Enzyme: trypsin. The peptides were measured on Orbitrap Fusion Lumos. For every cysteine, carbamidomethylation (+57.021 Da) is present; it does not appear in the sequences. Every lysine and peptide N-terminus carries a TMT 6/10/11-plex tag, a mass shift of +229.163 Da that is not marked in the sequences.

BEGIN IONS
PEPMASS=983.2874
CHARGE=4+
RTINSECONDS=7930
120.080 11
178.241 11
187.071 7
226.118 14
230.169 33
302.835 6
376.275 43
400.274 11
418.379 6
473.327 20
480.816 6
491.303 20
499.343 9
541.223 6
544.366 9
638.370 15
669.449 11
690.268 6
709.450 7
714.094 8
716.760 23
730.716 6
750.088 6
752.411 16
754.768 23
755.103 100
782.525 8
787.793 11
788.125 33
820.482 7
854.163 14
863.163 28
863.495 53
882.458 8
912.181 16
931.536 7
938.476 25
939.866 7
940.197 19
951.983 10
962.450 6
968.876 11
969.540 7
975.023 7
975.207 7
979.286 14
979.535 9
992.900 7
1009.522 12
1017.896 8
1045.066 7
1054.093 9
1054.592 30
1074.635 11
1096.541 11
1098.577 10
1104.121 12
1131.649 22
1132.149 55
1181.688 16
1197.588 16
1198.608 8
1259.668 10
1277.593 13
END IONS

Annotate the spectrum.
120.080 imm. F, 230.169 intact tag, 376.275 y1, 400.274 b2, 491.303 y2, 499.343 b3, 638.370 y3, 669.449 b5, 752.411 y4, 754.768 b14^3, 782.525 b6, 787.793 b15^3, 938.476 y6, 1009.522 y7, 1096.541 y8, 1131.649 b14^2, 1132.149 b14^2 isotope, 1197.588 y9

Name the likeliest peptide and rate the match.
GLVLGIYNKEKEDDVPQFTSAGENFDK - almost certain

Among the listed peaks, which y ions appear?
y1, y2, y3, y4, y6, y7, y8 and y9.

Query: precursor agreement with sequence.
theoretical_mz=983.2881; error=-0.7 ppm.